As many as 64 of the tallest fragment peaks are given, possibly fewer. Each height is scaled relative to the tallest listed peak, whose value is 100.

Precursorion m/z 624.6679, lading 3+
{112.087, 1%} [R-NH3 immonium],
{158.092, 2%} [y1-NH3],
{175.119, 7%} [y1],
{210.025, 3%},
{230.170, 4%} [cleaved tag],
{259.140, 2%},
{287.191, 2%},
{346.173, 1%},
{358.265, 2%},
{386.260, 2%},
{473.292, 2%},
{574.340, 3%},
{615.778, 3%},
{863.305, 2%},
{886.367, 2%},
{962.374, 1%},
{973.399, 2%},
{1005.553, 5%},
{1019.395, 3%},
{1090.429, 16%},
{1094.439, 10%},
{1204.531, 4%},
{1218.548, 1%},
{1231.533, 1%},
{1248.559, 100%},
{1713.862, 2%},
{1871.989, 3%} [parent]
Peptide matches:
1. (tmt)-AGK(tmt)GQHYEGSSHR (tentative)
2. (tmt)-RAEEAQRQLEQER (speculative)

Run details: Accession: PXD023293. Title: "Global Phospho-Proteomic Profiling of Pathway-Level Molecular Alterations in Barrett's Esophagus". Taxonomy: Homo sapiens. Cleavage enzyme: trypsin. Tandem mass spectra were obtained on Q Exactive HF-X. Note that fragments of known charge are reported as if singly charged.